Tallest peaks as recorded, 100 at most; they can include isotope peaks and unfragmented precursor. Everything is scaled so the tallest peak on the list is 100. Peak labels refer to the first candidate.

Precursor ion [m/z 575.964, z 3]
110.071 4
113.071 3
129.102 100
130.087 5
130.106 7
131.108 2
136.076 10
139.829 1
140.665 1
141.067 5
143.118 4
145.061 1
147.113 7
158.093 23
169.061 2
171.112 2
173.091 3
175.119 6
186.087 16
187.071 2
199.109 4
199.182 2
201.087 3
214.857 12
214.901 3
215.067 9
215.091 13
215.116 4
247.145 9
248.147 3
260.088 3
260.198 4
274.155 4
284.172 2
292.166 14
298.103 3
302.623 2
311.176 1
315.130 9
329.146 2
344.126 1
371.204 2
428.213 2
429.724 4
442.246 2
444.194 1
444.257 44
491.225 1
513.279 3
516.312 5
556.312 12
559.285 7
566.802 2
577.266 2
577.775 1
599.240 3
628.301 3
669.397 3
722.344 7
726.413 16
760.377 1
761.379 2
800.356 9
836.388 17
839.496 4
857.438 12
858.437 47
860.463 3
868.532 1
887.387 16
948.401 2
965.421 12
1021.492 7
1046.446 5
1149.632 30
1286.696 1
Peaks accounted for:
mz,ion
129.10,y1-H2O
726.41,b8
887.39,y9
556.31,b6
800.36,y8
130.11,y1-H2O iso1
147.11,y1
130.09,y1-NH3
839.50,b9
110.07,imm(H)
628.30,y6
513.28,y5
669.40,b7
371.20,y3
284.17,y2
131.11,y1-H2O iso2
442.25,y4
311.18,b4-NH3
444.19,y9²⁺
Likeliest peptide: KAGAEVIGISGDDAASHK, probability 0.99
Elemental formula: C72H120N22O27 | Monoisotopic mass: 1724.8693 Da | Bond coverage: 11 of 17 | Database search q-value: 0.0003 | Protein match: thioredoxin-dependent peroxiredoxin (LOC100838766, A0A0Q3H912) | Measured neutral mass: 1724.870 Da | Residues whose order the peaks leave open: K1-V6, G11-D12

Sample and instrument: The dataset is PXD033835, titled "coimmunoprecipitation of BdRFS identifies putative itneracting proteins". Sample origin: Brachypodium distachyon. Experimental condition: material: leaf; health: healthy; extract: co-immunoprecipitation eluate, in-gel trypsin digest. Digestion protease: trypsin. The instrument was Q Exactive HF. Where isotope peaks gave a fragment's charge, it was converted to its singly charged m/z.